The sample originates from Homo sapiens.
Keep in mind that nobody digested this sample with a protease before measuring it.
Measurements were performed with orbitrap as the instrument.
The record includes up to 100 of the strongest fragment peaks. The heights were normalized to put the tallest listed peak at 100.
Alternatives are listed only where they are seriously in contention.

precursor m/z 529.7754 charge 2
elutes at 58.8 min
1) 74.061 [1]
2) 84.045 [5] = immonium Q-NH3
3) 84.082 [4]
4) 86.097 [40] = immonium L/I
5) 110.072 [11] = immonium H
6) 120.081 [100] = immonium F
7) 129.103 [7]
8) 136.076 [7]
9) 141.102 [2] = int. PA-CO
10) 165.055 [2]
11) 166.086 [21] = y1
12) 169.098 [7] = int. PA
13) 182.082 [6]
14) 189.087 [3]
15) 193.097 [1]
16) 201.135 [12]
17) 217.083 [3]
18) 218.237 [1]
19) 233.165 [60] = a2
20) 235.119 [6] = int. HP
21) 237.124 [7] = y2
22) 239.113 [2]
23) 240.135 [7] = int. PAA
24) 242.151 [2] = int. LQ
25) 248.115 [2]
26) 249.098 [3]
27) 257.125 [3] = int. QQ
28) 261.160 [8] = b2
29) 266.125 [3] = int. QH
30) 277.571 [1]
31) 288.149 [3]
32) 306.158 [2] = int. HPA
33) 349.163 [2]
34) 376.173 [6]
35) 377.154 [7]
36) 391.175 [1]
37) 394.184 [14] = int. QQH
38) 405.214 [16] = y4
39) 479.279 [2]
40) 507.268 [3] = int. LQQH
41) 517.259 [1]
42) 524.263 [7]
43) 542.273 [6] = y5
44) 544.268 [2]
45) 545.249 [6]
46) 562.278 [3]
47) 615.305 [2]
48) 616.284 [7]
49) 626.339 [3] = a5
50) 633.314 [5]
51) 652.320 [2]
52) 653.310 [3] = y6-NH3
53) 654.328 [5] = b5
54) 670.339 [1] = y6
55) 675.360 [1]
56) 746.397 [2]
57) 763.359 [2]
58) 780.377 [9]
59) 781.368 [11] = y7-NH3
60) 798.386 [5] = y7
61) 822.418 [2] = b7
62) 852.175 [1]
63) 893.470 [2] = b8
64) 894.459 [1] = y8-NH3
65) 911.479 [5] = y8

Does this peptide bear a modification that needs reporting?
Modifications to report: none.

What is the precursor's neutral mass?
Taking the proton mass 1.00728 off the m/z and then multiplying by 2 gives 1057.536 Da.

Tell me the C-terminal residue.
It is phenylalanine (F).

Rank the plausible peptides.
FLQQHPAAF, 0.99

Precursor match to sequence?
With a calculated m/z of 529.7745, the error comes to +1.6 ppm.

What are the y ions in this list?
y1, y2, y4, y5, y6, y7 and y8.

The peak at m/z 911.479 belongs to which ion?
The signal at m/z 911.479 corresponds to y8, namely the last 8 residues (LQQHPAAF), charge 1+.